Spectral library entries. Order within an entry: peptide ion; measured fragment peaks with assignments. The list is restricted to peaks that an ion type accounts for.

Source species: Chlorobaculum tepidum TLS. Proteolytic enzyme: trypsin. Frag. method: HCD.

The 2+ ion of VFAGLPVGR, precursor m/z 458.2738
m/z 191.118 (6.4) <int FA-CO> | m/z 197.129 (5.6) <int PV> | m/z 215.114 (3.8) <y2-NH3> | m/z 219.113 (4.9) <int FA> | m/z 219.149 (50.6) <a2> | m/z 232.140 (4.1) <y2> | m/z 242.150 (4.2) <int AGL> | m/z 247.144 (20.7) <b2> |
m/z 254.150 (2.7) <int PVG> | m/z 271.177 (50.4) <y5(2+)> | m/z 276.134 (9.3) <int FAG> | m/z 314.183 (2.3) <y3-NH3> | m/z 318.181 (1.8) <b3> | m/z 339.203 (1.9) <int AGLP> | m/z 375.204 (1.8) <b4> | m/z 389.219 (2.0) <int FAGL> |
m/z 410.251 (2.6) <y4-H2O> | m/z 411.235 (12.5) <y4-NH3> | m/z 428.262 (46.4) <y4> | m/z 541.345 (3.3) <y5> | m/z 598.368 (39.4) <y6> | m/z 669.404 (100.0) <y7> | m/z 816.471 (20.4) <y8>
Certainty: 99%

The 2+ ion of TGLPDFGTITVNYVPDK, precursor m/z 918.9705
m/z 262.139 (19.1) <y2> | m/z 272.160 (7.2) <b3> | m/z 315.166 (8.0) <int TVN> | m/z 341.181 (8.6) <y3-H2O> | m/z 359.192 (100.0) <y3> | m/z 360.154 (10.5) <int PDF> | m/z 377.182 (7.1) <int VNY> | m/z 417.176 (7.2) <int PDFG> |
m/z 458.260 (25.3) <y4> | m/z 466.228 (6.1) <b5-H2O> | m/z 478.229 (7.6) <int TVNY> | m/z 518.225 (12.5) <int PDFGT> | m/z 603.316 (10.8) <y5-H2O> | m/z 613.298 (10.6) <b6-H2O> | m/z 631.309 (7.4) <b6> | m/z 735.367 (11.8) <y6> |
m/z 831.419 (6.1) <y15-NH3(2+)> | m/z 935.482 (14.3) <y8> | m/z 1048.560 (11.0) <y9> | m/z 1206.634 (15.7) <y11> | m/z 1353.699 (9.3) <y12> | m/z 1565.778 (6.4) <y14>
Certainty: 99%

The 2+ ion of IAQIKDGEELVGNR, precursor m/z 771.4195
m/z 185.128 (32.2) <b2> | m/z 313.187 (100.0) <b3> | m/z 346.182 (32.2) <y3> | m/z 445.252 (21.3) <y4> | m/z 687.378 (20.5) <y6> | m/z 873.440 (71.7) <y8> | m/z 874.443 (73.4) <y8 isotope> | m/z 988.466 (44.7) <y9> |
m/z 1116.563 (38.3) <y10>
Certainty: 99%